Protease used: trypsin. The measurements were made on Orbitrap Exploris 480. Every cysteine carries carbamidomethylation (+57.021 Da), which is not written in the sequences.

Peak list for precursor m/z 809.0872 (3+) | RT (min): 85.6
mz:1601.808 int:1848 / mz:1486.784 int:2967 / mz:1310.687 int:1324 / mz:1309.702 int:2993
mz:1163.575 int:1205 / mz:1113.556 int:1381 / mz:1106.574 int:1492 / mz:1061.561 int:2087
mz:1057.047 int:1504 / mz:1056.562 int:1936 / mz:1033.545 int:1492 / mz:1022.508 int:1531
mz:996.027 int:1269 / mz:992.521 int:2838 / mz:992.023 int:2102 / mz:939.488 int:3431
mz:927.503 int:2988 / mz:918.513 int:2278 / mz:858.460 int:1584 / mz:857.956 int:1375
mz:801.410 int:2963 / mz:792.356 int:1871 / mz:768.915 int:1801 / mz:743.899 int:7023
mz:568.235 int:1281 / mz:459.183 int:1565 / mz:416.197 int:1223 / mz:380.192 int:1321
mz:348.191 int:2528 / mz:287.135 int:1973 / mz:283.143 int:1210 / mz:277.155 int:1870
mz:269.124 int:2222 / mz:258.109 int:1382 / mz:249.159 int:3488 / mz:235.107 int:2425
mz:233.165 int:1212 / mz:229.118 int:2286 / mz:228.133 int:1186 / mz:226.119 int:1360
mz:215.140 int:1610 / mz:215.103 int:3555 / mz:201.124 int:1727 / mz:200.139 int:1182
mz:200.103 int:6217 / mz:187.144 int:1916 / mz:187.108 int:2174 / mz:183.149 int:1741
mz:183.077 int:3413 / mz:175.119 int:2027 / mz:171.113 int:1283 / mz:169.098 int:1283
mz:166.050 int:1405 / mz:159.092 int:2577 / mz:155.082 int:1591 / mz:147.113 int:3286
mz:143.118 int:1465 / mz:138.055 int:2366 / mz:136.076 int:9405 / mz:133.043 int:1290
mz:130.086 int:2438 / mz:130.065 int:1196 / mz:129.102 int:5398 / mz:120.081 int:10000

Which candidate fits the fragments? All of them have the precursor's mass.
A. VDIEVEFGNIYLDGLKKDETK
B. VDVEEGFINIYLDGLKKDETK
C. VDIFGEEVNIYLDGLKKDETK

B

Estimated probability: 0.99
Fragment matches: y1 147.113, y8 918.513, y9 1033.545, y11 1309.702, y13 2+ 768.915, y16 2+ 927.503, y17 2+ 992.023, y18 2+ 1056.562, y20 2+ 1163.575, b2 215.103, y1-H2O 129.102, y1-NH3 130.086, a2 187.108, immonium F 120.081, immonium Y 136.076, y17 2+ isotope 992.521